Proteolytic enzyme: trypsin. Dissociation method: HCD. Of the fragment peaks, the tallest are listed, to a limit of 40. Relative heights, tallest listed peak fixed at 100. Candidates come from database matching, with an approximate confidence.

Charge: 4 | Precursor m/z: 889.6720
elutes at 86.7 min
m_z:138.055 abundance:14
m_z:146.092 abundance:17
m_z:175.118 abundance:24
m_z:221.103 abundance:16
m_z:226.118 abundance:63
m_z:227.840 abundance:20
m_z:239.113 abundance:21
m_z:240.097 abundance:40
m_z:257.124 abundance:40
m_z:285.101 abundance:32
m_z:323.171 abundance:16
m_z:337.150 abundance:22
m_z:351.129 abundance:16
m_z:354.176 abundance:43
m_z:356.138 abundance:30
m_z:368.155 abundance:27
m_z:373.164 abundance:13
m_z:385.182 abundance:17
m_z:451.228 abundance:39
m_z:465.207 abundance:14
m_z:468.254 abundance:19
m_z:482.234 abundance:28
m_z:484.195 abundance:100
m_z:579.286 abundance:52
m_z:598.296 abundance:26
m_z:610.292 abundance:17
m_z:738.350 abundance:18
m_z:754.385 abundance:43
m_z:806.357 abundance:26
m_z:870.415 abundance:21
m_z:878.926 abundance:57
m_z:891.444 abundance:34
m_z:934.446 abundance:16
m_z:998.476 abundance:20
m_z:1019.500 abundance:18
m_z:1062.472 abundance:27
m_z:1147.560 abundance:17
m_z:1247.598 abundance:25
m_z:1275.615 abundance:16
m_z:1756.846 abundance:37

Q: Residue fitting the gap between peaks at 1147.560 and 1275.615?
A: gap=128.055; residue=glutamine (Q); residue mass=128.059

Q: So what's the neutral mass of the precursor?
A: 3554.659 Da; that is (m/z − 1.00728) times 4.

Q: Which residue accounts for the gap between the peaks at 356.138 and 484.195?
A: They sit 128.057 apart, and that matches glutamine (Q) (residue mass 128.059).

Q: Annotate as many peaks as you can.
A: y1 (175.118), y3 (451.228), y3^2 (226.118), y4 (598.296), y6 (754.385), y7 (891.444), y8 (1019.500), y9 (1147.560), y10 (1275.615), y14 (1756.846), y14^2 (878.926), y20^2 (1247.598), b2 (285.101), b3 (356.138), b4 (484.195), b7 (806.357), b9 (1062.472), y14-17^2 (870.415), y15-17^2 (934.446), y16-17^2 (998.476), b2-64 (221.103), QQ internal (257.124), QPP internal (323.171), PQQ internal (354.176), QQQ internal (385.182), PQQQ internal (482.234), PPQQQ internal (579.286), PQQQQ internal (610.292), PQQQQQ internal (738.350)

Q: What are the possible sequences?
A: M[Oxidation]HAQPPQQQPQQQQQPQQQQQQHGVFFER
How sure: near certain, 99%
Alternative assignments: n/a

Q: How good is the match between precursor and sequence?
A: With a calculated m/z of 889.6725, the error comes to -0.6 ppm.